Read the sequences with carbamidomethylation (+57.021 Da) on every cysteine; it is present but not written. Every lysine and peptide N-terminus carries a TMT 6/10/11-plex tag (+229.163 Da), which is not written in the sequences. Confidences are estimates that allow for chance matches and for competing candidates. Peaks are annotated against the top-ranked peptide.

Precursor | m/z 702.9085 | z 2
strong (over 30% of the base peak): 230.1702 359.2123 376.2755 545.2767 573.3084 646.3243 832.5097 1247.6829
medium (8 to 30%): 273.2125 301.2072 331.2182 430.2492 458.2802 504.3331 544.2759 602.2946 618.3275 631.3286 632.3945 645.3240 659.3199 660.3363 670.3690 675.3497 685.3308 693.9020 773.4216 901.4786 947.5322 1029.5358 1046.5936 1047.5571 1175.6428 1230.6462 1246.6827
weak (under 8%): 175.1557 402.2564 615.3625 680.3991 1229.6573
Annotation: y1+ +K at 376.2755, y2+ +Q at 504.3331, y3+ +Q at 632.3945, y5+ +SL at 832.5097, y6+ +D at 947.5322, y7+ +V at 1046.5936, b1+ +E at 359.2123, b2+ +V at 458.2802, b3+ +D at 573.3084, b4+ +S at 660.3363, b5+ +L at 773.4216, b6+ +Q at 901.4786, b7+ +Q at 1029.5358, y3-NH3+ at 615.3625, a1+ at 331.2182, parent-H2O++ at 693.9020, cleaved tag at 230.1702
Possible identities: {"EVDSLQQK": "99%"}
Modifications: only the fixed ones; Molecular formula: C55[13C]8H107N13[15N]2O20; Precursor mass error: -0.1 ppm; Bonds covered: 7 of 7; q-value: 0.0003; Source protein: Chloride channel CLIC-like protein 1 (CLCC1, F1P073); Location: 67-74; Order not shown by the fragments: none

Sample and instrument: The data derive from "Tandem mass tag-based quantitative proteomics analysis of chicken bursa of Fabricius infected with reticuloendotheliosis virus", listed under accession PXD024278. Taxonomy: Gallus gallus. The study examines how reticuloendotheliosis virus infection changes the proteome of the chicken bursa of Fabricius over time. Uninfected control chickens were compared with chickens 7, 14, 21 and 28 days after intraperitoneal infection, three chickens per group, using TMT labelling with all groups pooled in each multiplexed set. Sample conditions: strain: specific-pathogen-free chicken; material: bursa of Fabricius; fraction: 5. The protease here was trypsin. Instrument: Q Exactive Plus (fragmentation by HCD).